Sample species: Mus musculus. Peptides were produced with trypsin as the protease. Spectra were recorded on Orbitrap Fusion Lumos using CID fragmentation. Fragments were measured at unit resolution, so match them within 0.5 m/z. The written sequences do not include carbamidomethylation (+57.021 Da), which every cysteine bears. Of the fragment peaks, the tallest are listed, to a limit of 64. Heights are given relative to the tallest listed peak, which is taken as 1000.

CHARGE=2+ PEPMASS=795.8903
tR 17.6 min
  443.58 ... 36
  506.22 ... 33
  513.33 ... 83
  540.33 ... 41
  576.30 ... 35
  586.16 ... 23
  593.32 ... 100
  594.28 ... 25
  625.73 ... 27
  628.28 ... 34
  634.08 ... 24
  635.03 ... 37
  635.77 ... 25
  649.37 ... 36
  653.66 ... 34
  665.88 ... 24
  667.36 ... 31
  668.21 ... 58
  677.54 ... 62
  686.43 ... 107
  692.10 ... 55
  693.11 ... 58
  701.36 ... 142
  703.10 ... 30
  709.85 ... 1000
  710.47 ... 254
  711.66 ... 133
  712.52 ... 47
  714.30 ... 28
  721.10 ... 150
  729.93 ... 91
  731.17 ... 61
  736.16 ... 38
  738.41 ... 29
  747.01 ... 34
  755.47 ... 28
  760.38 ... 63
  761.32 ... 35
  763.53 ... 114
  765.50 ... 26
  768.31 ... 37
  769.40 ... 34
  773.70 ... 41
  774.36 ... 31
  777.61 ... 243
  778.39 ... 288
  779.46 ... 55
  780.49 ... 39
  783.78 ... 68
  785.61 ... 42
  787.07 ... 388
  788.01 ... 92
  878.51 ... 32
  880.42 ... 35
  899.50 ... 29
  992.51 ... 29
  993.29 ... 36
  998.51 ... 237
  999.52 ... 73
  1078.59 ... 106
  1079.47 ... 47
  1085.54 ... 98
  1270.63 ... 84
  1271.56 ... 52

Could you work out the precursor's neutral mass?
It comes to 1589.766 Da, via (m/z − 1.00728) × 2.

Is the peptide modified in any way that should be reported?
No.

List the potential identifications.
TAPSRPTSTVSGQTSN
Confidence: high
Alternative assignments: none in contention

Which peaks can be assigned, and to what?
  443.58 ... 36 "unassigned"
  506.22 ... 33 "y5"
  513.33 ... 83 "b5"
  540.33 ... 41 "unassigned"
  576.30 ... 35 "y6-NH3"
  586.16 ... 23 "unassigned"
  593.32 ... 100 "y6 or b6-NH3"
  594.28 ... 25 "unassigned"
  625.73 ... 27 "unassigned"
  628.28 ... 34 "unassigned"
  634.08 ... 24 "unassigned"
  635.03 ... 37 "unassigned"
  635.77 ... 25 "unassigned"
  649.37 ... 36 "unassigned"
  653.66 ... 34 "unassigned"
  665.88 ... 24 "unassigned"
  667.36 ... 31 "unassigned"
  668.21 ... 58 "unassigned"
  677.54 ... 62 "unassigned"
  686.43 ... 107 "b14²⁺"
  692.10 ... 55 "unassigned"
  693.11 ... 58 "unassigned"
  701.36 ... 142 "unassigned"
  703.10 ... 30 "unassigned"
  709.85 ... 1000 "y14²⁺"
  710.47 ... 254 "unassigned"
  711.66 ... 133 "unassigned"
  712.52 ... 47 "unassigned"
  714.30 ... 28 "unassigned"
  721.10 ... 150 "unassigned"
  729.93 ... 91 "b15²⁺"
  731.17 ... 61 "unassigned"
  736.16 ... 38 "unassigned"
  738.41 ... 29 "unassigned"
  747.01 ... 34 "unassigned"
  755.47 ... 28 "unassigned"
  760.38 ... 63 "unassigned"
  761.32 ... 35 "unassigned"
  763.53 ... 114 "unassigned"
  765.50 ... 26 "unassigned"
  768.31 ... 37 "unassigned"
  769.40 ... 34 "unassigned"
  773.70 ... 41 "unassigned"
  774.36 ... 31 "unassigned"
  777.61 ... 243 "unassigned"
  778.39 ... 288 "unassigned"
  779.46 ... 55 "unassigned"
  780.49 ... 39 "unassigned"
  783.78 ... 68 "unassigned"
  785.61 ... 42 "unassigned"
  787.07 ... 388 "parent-H2O²⁺"
  788.01 ... 92 "unassigned"
  878.51 ... 32 "unassigned"
  880.42 ... 35 "y9"
  899.50 ... 29 "b9"
  992.51 ... 29 "unassigned"
  993.29 ... 36 "unassigned"
  998.51 ... 237 "b10"
  999.52 ... 73 "b10+i"
  1078.59 ... 106 "y11"
  1079.47 ... 47 "y11+i"
  1085.54 ... 98 "b11"
  1270.63 ... 84 "b13"
  1271.56 ... 52 "b13+i"

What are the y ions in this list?
y5, y9, y11 and y14.

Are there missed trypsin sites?
Missed sites: 0.

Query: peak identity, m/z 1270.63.
m/z 1270.63, ion b13, the first 13 residues (TAPSRPTSTVSGQ), charge 1+.